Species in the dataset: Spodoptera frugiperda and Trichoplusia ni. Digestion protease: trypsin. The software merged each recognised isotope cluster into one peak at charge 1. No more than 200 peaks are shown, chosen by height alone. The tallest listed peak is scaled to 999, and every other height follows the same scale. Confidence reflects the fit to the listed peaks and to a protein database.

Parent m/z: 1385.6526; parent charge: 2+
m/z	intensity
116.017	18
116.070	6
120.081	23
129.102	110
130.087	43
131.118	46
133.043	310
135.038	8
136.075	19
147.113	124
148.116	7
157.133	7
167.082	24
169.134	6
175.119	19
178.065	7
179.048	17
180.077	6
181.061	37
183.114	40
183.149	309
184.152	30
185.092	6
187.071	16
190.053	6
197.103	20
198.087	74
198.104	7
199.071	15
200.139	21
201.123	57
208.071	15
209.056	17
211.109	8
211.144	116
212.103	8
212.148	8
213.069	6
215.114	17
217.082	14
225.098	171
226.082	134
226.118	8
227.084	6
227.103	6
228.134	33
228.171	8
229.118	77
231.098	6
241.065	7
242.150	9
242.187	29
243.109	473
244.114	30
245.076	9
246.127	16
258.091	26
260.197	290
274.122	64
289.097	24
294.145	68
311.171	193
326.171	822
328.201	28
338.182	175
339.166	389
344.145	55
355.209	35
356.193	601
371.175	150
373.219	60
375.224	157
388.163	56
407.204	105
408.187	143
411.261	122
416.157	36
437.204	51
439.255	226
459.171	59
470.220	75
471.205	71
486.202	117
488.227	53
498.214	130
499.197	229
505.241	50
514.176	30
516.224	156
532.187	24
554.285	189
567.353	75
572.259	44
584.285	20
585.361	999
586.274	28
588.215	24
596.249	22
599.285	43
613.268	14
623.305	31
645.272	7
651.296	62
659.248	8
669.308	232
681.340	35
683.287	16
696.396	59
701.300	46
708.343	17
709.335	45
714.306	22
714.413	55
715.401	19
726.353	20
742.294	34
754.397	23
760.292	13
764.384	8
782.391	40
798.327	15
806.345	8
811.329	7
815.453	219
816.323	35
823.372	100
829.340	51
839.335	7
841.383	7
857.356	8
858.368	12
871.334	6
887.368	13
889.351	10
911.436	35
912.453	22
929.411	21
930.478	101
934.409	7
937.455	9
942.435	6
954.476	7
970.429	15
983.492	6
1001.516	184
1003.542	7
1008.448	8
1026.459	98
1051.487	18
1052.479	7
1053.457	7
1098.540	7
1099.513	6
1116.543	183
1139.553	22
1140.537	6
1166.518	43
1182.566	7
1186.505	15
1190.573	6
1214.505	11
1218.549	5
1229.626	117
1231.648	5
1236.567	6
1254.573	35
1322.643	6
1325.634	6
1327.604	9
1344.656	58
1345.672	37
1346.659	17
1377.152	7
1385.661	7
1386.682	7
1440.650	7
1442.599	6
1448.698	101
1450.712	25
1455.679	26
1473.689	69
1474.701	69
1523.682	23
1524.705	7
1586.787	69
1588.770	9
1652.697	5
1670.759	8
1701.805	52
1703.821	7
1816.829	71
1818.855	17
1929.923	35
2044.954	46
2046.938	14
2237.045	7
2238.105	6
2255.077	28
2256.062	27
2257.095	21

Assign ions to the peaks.
y5 at 585.361 | internal PID at 326.171 | b3 at 356.193 | b2 at 243.109 | b3-17 at 339.166 | imm. C(cam) at 133.043 | internal PI-28 at 183.149 | y2 at 260.197 | internal PIDLDD at 669.308 | b4-17 at 499.197 | internal PIDL at 439.255 | y7 at 815.453 | internal PIDLD at 554.285 | y9 at 1001.516 | y10 at 1116.543 | b3-18 at 338.182 | b2-18 at 225.098 | y3 at 375.224 | b4 at 516.224 | internal LC[+57.0215]P at 371.175 | b2-17 at 226.082 | b4-18 at 498.214 | y1 at 147.113 | y11 at 1229.626 | internal C[+57.0215]PID at 486.202 | internal PI at 211.144 | y1-18 at 129.102 | y8 at 930.478 | b7-18 at 823.372 | internal ID at 229.118 | y5-18 at 567.353 | y16 at 1816.829 | y14 at 1586.787 | y13 iso1 at 1474.701 | y13 at 1473.689 | internal LC[+57.0215] at 274.122 | y6-18 at 696.396 | internal DLDD at 459.171 | y12 at 1344.656 | internal ID-28 at 201.123 | internal NLC[+57.0215] at 388.163 | internal DLD at 344.145 | a4 at 488.227 | y15 at 1701.805 | y18 at 2044.954 | b6-17 at 709.335 | b10-18 at 1166.518 | y1-17 at 130.087 | y17 at 1929.923 | internal NL at 228.134 | b2 iso1 at 244.114 | internal PI-28 iso1 at 184.152 | y2-18 at 242.187 | a3 at 328.201 | y20 at 2255.077 | y20 iso1 at 2256.062 | internal C[+57.0215]P at 258.091 | y13-18 at 1455.679 | b13-18 at 1523.682 | b5-17 at 596.249 | internal NL-28 at 200.139 | b6 at 726.353 | b9-18 at 1051.487 | b6-18 at 708.343 | a2 at 215.114 | internal LC[+57.0215]-28 at 246.127 | internal DA at 187.071 | internal DT-18 at 199.071 | internal DT at 217.082 | internal ED at 245.076 | internal PI iso1 at 212.148 | b7 at 841.383 | p-17^2 at 1377.152 | y1 iso1 at 148.116 | b8 at 954.476 | y10-18 at 1098.540 | p^2 at 1385.661 | internal EP at 227.103 | y10-17 at 1099.513 | internal TE at 231.098 | b2-17 iso1 at 227.084

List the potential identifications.
QNLC[+57.0215]PIDLDDIEDIDADTEPLDLK
Match probability: 99%

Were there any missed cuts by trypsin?
Zero missed sites.